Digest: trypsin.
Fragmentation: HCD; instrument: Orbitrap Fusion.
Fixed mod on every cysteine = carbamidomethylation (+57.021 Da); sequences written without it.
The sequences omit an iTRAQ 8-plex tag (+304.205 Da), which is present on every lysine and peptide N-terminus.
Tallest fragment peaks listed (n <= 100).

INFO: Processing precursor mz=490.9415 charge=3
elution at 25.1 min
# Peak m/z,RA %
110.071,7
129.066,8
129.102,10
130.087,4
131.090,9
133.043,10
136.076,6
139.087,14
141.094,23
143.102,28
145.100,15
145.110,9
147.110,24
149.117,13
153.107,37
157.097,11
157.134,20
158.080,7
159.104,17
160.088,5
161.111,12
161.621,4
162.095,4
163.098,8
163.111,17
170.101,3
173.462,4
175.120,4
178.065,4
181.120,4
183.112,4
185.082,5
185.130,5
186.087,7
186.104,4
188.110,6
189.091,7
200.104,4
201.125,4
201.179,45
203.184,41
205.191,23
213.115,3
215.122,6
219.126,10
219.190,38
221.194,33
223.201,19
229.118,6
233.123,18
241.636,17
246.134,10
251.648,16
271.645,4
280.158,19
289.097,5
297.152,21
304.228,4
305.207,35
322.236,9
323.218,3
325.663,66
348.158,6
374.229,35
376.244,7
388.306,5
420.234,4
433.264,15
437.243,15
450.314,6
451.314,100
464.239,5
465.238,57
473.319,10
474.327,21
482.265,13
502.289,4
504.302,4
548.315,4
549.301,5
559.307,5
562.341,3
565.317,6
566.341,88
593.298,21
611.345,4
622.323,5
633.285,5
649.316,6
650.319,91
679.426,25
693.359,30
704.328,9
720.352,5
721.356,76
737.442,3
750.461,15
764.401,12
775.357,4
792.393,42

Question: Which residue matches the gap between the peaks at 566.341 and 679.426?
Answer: Subtraction gives 113.085, which matches the residue mass of leucine or isoleucine (L/I) (113.084).

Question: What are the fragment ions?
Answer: 451.31 is y1 +K, 566.34 is y2 +D, 679.43 is y3 +L, 750.46 is y4 +A, 465.24 is b1 +C, 593.30 is b2 +Q, 650.32 is b3 +G, 721.36 is b4 +A, 792.39 is b5 +A, 704.33 is b4-NH3, 437.24 is a1, 622.32 is a3, 693.36 is a4, 764.40 is a5, 133.04 is imm C(cam)

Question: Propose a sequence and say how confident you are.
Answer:
1. CQGAALDK | almost certain, 99%